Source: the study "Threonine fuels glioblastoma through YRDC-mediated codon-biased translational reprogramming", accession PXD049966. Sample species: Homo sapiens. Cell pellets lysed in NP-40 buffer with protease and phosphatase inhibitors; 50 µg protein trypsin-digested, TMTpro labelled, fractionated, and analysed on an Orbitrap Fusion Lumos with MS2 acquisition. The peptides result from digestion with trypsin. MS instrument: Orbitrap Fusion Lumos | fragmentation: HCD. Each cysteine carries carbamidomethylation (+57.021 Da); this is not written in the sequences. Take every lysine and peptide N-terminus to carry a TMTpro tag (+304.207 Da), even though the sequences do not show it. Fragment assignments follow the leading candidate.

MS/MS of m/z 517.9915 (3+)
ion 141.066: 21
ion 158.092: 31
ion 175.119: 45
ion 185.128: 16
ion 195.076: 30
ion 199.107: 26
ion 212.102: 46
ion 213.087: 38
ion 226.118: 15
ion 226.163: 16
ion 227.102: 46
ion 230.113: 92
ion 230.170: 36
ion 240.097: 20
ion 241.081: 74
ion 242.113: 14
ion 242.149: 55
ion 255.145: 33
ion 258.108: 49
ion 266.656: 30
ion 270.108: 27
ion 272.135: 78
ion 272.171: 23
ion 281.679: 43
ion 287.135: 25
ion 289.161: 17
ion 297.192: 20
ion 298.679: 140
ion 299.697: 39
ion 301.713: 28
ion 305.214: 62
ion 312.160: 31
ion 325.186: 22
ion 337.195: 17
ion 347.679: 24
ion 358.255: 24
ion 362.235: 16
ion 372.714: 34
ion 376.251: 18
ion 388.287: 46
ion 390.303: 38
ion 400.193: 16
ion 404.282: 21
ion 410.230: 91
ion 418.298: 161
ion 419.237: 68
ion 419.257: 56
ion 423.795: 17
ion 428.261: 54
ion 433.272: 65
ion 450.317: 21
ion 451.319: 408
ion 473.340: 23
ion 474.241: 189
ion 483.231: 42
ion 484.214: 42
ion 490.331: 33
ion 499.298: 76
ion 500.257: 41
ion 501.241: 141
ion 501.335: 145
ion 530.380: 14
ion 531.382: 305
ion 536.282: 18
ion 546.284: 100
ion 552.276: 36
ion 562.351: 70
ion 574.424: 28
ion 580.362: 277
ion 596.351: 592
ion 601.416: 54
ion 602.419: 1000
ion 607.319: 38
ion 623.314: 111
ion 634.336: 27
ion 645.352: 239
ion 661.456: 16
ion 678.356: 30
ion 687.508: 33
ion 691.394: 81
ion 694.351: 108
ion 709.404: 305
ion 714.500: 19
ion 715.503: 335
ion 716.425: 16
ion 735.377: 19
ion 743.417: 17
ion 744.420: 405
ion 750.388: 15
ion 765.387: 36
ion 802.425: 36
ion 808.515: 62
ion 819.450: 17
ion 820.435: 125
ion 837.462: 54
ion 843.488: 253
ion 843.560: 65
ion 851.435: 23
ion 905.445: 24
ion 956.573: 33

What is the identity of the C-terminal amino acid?
K, that is, lysine.

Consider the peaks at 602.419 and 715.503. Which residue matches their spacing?
The gap equals 113.084 and corresponds to leucine or isoleucine (L/I), which has a residue mass of 113.084.

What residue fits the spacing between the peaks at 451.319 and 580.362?
The gap equals 129.043 and corresponds to glutamate (E), which has a residue mass of 129.043.

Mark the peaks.
| m/z | ion |
|---|---|
| 451.319 | y1+ |
| 226.163 | y1++ |
| 580.362 | y2+ |
| 709.404 | y3+ |
| 837.462 | y4+ |
| 419.237 | y4++ |
| 418.298 | b1+ |
| 531.382 | b2+ |
| 602.419 | b3+ |
| 715.503 | b4+ |
| 843.560 | b5+ |
| 562.351 | y2-H2O+ |
| 281.679 | y2-H2O++ |
| 691.394 | y3-H2O+ |
| 819.450 | y4-H2O+ |
| 820.435 | y4-NH3+ |
| 410.230 | y4-H2O++ |
| 390.303 | a1+ |
| 574.424 | a3+ |
| 687.508 | a4+ |
| 185.128 | int. LA |
| 230.113 | int. QE-CO |
| 240.097 | int. QE-H2O |
| 242.149 | int. LQ |
| 258.108 | int. QE |
| 305.214 | intact tag |

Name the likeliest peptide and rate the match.
LLALQEEK, 99%

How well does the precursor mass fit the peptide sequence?
The m/z should be 517.9916 in theory, so the error is -0.1 ppm.

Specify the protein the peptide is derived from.
G protein pathway suppressor 2 (GPS2, Q13227), residues 76 to 83.

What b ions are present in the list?
b1, b2, b3, b4 and b5.

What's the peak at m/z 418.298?
m/z 418.298 represents b1+, namely the first residue (L), charge 1+.